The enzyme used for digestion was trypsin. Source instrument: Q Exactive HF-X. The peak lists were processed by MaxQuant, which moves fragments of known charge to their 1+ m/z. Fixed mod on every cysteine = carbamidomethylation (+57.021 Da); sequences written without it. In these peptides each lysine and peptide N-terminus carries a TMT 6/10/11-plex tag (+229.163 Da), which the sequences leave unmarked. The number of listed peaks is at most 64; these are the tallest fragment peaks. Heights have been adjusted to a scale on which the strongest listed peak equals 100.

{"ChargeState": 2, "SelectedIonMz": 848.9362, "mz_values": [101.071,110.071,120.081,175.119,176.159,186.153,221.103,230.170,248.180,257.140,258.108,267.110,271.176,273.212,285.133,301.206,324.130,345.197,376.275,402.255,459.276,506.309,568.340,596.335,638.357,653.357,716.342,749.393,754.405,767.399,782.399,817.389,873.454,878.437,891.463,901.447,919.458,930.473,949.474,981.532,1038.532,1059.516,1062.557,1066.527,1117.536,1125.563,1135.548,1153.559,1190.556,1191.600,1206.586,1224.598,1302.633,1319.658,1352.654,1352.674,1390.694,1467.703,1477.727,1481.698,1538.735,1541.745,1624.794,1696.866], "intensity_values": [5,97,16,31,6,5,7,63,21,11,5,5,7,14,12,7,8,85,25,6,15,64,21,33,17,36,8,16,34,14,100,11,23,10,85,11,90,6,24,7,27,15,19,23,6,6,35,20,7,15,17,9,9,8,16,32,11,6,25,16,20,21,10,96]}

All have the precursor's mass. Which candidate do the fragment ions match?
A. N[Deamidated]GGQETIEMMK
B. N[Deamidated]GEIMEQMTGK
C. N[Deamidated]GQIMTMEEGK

The answer is A.

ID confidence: 99%
Assignments: [(376.275, "y1"), (638.357, "y3"), (767.399, "y4"), (981.532, "y6"), (1352.674, "y10"), (345.197, "b1"), (716.342, "b5"), (817.389, "b6"), (930.473, "b7"), (1059.516, "b8"), (1190.556, "b9"), (749.393, "y4-H2O"), (1696.866, "precursor"), (101.071, "immonium Q"), (230.170, "tag ion")]